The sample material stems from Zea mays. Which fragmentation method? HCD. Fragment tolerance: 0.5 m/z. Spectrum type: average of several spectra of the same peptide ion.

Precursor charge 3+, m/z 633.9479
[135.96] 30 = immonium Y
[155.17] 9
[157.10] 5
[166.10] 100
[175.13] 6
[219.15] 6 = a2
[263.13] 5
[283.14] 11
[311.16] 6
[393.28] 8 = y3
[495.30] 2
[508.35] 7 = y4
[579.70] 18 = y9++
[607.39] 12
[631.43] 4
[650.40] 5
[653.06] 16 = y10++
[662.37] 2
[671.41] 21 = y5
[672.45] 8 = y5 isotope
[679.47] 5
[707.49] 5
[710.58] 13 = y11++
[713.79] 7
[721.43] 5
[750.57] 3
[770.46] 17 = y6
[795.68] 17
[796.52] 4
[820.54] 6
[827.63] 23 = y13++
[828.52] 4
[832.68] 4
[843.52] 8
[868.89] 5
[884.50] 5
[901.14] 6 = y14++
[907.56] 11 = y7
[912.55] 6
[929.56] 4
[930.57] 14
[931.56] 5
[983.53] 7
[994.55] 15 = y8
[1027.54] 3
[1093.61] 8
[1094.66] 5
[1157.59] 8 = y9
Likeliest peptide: VM[Oxidation]YADFYSHVYDM[Oxidation]VK
How sure: 99%
Other contenders: none close
Formula: C87H122N18O26S2; Theoretical neutral mass: 1898.8219 Da; Bonds covered: 11 of 14